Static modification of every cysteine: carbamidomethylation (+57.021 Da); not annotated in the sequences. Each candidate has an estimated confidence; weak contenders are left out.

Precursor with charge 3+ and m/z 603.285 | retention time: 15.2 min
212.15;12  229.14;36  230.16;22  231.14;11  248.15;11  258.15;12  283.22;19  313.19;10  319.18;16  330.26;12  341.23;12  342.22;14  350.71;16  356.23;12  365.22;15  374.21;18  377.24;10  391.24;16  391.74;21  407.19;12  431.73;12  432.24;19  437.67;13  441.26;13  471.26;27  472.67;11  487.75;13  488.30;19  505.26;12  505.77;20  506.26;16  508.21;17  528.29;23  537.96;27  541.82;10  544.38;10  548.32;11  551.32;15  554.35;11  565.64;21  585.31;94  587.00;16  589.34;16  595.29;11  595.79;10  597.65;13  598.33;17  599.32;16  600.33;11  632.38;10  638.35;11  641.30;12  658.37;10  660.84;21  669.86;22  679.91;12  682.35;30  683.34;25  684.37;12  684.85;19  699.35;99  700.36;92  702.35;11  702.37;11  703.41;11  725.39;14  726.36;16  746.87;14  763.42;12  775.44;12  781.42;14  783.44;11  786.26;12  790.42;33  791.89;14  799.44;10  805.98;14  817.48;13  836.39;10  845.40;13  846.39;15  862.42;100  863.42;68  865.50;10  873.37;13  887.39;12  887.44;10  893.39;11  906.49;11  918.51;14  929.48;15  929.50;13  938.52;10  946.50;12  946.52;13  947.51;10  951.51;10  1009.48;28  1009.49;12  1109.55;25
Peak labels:
| m/z | ion |
|---|---|
| 862.42 | y7+ |
| 699.35 | y6+ |
| 585.31 | y5+ |
| 863.42 | y7+ iso1 |
| 229.14 | b2+ |
| 790.42 | y13++ |
| 682.35 | b6-H2O+ or y6-NH3+ |
| 1009.48 | y8+ |
| 471.26 | b4+ |
| 1109.55 | b9+ |
| 528.29 | y4+ |
| 342.22 | b3+ |
| 946.52 | b8+ |
| 441.26 | y3+ |
| 817.48 | b14++ |
| 431.73 | y7++ |
| 505.26 | y8++ |
| 799.44 | b7+ |
| 947.51 | b8+ iso1 |
Hits:
* PMIEQTVFYNGSEHR (almost certain)
PTMs: none; Calculated monoisotopic mass: 1806.8359 Da; Share of listed intensity explained: 36%; Bonds covered: 10 of 14; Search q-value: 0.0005; Protein's organism: Saccharomyces cerevisiae; Observed mass: 1806.833 Da; Order not fixed by the main ion series: P1-M2, Q5-V7, E13-H14

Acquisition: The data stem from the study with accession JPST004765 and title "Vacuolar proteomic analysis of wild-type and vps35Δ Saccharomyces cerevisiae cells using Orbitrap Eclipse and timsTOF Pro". Organism: Saccharomyces cerevisiae. Proteolytic enzyme: trypsin. MS2 resolution: low (0.5 m/z tolerance).